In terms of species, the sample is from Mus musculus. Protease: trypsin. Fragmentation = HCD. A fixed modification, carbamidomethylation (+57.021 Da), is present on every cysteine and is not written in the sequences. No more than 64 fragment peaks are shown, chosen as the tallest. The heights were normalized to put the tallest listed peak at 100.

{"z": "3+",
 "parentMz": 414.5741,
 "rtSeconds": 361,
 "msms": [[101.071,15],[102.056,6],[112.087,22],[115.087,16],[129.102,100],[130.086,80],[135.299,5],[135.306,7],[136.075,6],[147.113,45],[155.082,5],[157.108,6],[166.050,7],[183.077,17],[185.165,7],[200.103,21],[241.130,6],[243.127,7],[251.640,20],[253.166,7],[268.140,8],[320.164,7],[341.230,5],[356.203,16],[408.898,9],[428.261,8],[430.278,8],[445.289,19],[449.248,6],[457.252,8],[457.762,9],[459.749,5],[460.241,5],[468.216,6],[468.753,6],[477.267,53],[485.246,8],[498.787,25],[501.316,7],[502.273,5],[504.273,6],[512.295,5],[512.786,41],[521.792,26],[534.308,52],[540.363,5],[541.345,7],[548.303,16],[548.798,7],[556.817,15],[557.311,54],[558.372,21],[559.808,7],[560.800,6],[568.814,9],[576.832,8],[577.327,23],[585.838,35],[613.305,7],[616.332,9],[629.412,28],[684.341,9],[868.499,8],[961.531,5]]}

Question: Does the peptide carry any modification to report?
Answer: None.

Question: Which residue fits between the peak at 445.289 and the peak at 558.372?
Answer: A gap of 113.083 fits leucine or isoleucine (L/I), residue mass 113.084.

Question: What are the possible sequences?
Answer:
1) AQREQAIRAAK | 99%

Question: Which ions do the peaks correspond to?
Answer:
y1	147.113
y4	445.289
y5	558.372
y6	629.412
y10(2+)	585.838
b2	200.103
b3	356.203
b4	485.246
b4(2+)	243.127
b5	613.305
b6	684.341
b8(2+)	477.267
b9(2+)	512.786
b10(2+)	548.303
y1-H2O	129.102
y1-NH3	130.086
y4-NH3	428.261
y5-NH3	541.345
y8-H2O	868.499
y10-H2O(2+)	576.832
y10-NH3(2+)	577.327
b2-NH3	183.077
b4-NH3	468.216
b8-NH3(2+)	468.753
b9-NH3(2+)	504.273
a4	457.252
prec-NH3(3+)	408.898
internal AIR	341.230
imm. Q	101.071
imm. E	102.056
imm. R-NH3	112.087

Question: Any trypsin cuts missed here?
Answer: Cleavage did not occur after R3 and R8; the total is 2.

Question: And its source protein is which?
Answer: Large ribosomal subunit protein eL24 (Rpl24, Q8BP67), residues 103 to 113.